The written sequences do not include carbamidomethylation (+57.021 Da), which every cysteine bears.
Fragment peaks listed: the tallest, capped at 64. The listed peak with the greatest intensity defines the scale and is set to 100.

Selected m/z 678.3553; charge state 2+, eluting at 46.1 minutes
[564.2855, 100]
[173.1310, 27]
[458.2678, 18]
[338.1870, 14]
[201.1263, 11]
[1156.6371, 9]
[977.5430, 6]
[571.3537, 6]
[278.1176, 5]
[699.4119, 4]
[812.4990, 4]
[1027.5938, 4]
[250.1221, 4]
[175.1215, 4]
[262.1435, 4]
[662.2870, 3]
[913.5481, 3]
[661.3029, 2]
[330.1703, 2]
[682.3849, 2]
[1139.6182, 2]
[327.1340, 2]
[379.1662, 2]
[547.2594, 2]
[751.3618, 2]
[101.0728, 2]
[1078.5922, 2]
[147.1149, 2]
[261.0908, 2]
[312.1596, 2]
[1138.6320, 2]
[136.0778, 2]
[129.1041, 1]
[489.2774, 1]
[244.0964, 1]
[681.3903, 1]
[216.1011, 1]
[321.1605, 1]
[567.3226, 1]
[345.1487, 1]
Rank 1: NYTPAEIGYSLK
Assignment confidence: 0.90
Mods: none; Calculated monoisotopic mass: 1354.6769 Da; Share of listed intensity explained: 11%; Backbone bonds with an ion: 5 of 11; Stretches of unproven order: N1-Y2, P4-A5, E6-I7, G8-L11
Assigned peaks: y9 (977.5430), b2 (278.1176), a2 (250.1221), b3 (379.1662), b5 (547.2594), y10 (1078.5922), y1 (147.1149), b2-NH3 (261.0908), Y immonium (136.0778), y1-H2O (129.1041), y9^2 (489.2774), y5 (567.3226)
Looks chimeric with: TVENTLQLPVDK, 2+, precursor 678.88. Ions: b2 (201.1263), y2 (262.1435), b3 (330.1703), y4 (458.2678), y5 (571.3537), y6 (699.4119), y7 (812.4990), y8 (913.5481), y9 (1027.5938), y10 (1156.6371)

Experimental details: Recorded for this sample: material: bacterial cells; medium: meat simulation medium; time: exponential growth phase. The proteins underwent trypsin digestion. Recorded with HCD fragmentation (instrument: Q Exactive HF-X).